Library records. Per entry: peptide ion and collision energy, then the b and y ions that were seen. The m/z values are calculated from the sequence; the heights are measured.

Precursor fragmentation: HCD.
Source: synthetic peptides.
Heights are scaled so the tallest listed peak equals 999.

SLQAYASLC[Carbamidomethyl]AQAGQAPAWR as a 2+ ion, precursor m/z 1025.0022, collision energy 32
175.12 170 y1
201.12 140 b2
329.18 370 b3
400.22 300 b4
529.29 639 y4
600.33 320 y5
634.32 110 b6
785.41 370 y7
856.44 440 y8
984.50 360 y9
1055.54 490 y10
1215.57 999 y11
1328.65 380 y12
1415.68 779 y13
1486.72 719 y14
1649.79 300 y15
1720.82 100 y16

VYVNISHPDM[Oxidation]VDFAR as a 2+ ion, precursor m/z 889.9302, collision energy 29
175.12 235 y1
263.14 999 b2
362.21 264 b3
393.22 705 y3
476.25 500 b4
508.25 88 y4
552.25 88 y9²⁺
589.33 206 b5
676.37 29 b6
709.33 88 y12²⁺
754.36 176 y6
758.86 88 y13²⁺
813.43 294 b7
869.38 59 y7
966.43 970 y8
1103.49 235 y9
1190.53 353 y10
1386.64 59 b12

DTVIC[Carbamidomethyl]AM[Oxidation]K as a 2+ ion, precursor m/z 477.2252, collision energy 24
147.11 40 y1
217.08 380 b2
294.15 50 y2
316.15 170 b3
319.65 70 y5²⁺
365.19 100 y3
369.19 190 y6²⁺
419.71 20 y7²⁺
429.23 40 b4
525.22 579 y4
638.30 999 y5
737.37 549 y6

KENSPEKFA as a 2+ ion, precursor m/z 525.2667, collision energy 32
237.12 804 y2
258.14 98 b2
365.22 207 y3
372.19 73 b3
407.21 37 b7²⁺
459.22 207 b4
480.74 682 b8²⁺
556.27 61 b5
591.31 219 y5
678.35 85 y6
685.32 768 b6
792.39 207 y7
813.41 999 b7
921.43 268 y8

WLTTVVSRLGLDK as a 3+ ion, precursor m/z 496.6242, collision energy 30
147.11 170 y1
262.14 70 y2
300.17 110 b2
375.22 10 y3
394.73 30 y7²⁺
401.22 10 b3
432.25 30 y4
444.27 90 y8²⁺
493.80 180 y9²⁺
544.33 320 y10²⁺
545.33 60 y5
594.85 999 y11²⁺
651.39 420 y12²⁺
701.43 20 y6
788.46 120 y7
887.53 190 y8
986.60 100 y9
1087.65 50 y10

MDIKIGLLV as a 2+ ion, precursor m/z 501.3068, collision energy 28
118.09 529 y1
231.17 360 y2
247.07 430 b2
360.16 70 b3
386.23 70 b7²⁺
442.77 60 b8²⁺
514.36 60 y5
601.34 100 b5
642.45 290 y6
658.36 120 b6
755.54 549 y7
771.44 999 b7
870.57 609 y8
884.53 460 b8

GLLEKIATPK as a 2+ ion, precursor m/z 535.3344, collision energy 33
147.11 280 y1
171.11 340 b2
244.17 999 y2
284.20 300 b3
329.22 60 y6²⁺
345.21 230 y3
393.74 90 y7²⁺
413.24 150 b4
416.25 150 y4
450.28 539 y8²⁺
506.82 130 y9²⁺
529.33 310 y5
541.33 50 b5
654.42 140 b6
657.43 549 y6
725.46 160 b7
786.47 779 y7
826.50 290 b8
899.56 519 y8

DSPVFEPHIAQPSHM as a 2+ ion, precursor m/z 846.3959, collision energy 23
203.07 10 b2
287.12 140 y2
300.12 60 b3
374.15 10 y3
399.19 210 b4
460.72 20 y8²⁺
471.20 480 y4
509.25 90 y9²⁺
546.26 170 b5
573.77 40 y10²⁺
599.26 60 y5
647.31 240 y11²⁺
670.30 170 y6
675.30 340 b6
745.37 999 y13²⁺
771.87 220 b14²⁺
783.38 70 y7
788.88 370 y14²⁺
909.41 50 b8
920.44 50 y8
1017.49 779 y9
1022.49 90 b9
1093.53 70 b10
1146.54 170 y10
1221.59 190 b11
1293.60 160 y11
1392.67 10 y12
1405.67 30 b13

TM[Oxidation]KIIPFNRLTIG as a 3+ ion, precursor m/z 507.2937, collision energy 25
189.12 170 y2
249.09 60 b2
290.17 10 y3
302.18 80 b5²⁺
350.71 40 b6²⁺
377.19 40 b3
424.24 40 b7²⁺
459.26 400 y8²⁺
490.27 140 b4
515.81 20 y9²⁺
559.31 40 b9²⁺
603.35 220 b5
615.85 100 b10²⁺
636.40 40 y11²⁺
666.38 999 b11²⁺
673.40 220 y6
709.91 30 y12²⁺
722.92 130 b12²⁺
820.47 100 y7
917.52 200 y8

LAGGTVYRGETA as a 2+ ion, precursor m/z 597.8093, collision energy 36
185.13 240 b2
191.10 80 y2
242.15 40 b3
533.27 60 y5
696.33 300 y6
795.40 220 y7
896.45 110 y8
953.47 140 y9
1004.52 40 b10
1010.49 999 y10
1081.53 460 y11

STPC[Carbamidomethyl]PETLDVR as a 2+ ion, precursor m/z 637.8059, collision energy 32
175.12 30 y1
189.09 50 b2
274.19 110 y2
389.21 10 y3
415.22 70 y7²⁺
495.24 110 y8²⁺
502.30 20 y4
543.77 290 y9²⁺
603.35 60 y5
732.39 30 y6
829.44 999 y7
989.47 90 y8
1086.52 180 y9

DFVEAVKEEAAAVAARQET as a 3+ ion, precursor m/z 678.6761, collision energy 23
120.07 150 y1
249.11 30 y2
263.10 140 b2
338.17 70 y6²⁺
362.17 110 b3
377.17 40 y3
387.71 210 y7²⁺
423.23 90 y8²⁺
458.75 50 y9²⁺
491.21 50 b4
524.25 60 b9²⁺
533.27 170 y4
559.77 320 b10²⁺
562.25 70 b5
595.29 829 b11²⁺
604.30 649 y5
630.81 999 b12²⁺
661.32 150 b6
675.34 999 y6
680.34 490 b13²⁺
687.35 20 y13²⁺
715.86 220 b14²⁺
736.89 40 y14²⁺
751.38 30 b15²⁺
772.41 60 y15²⁺
774.41 390 y7
829.43 170 b16²⁺
836.93 140 y16²⁺
845.45 150 y8
886.46 80 y17²⁺
893.46 130 b17²⁺
916.48 40 y9
957.98 280 b18²⁺
1047.50 30 b9
1118.54 60 b10
1189.57 70 b11
1260.61 170 b12

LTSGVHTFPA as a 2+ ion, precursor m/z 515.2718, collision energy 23
187.11 999 y2
215.14 519 b2
334.18 40 y3
408.21 60 y8²⁺
422.22 50 b8²⁺
458.73 80 y9²⁺
470.75 100 b9²⁺
572.28 40 y5
595.32 20 b6
696.37 30 b7
728.37 50 y7
815.40 559 y8
843.44 400 b8
916.45 140 y9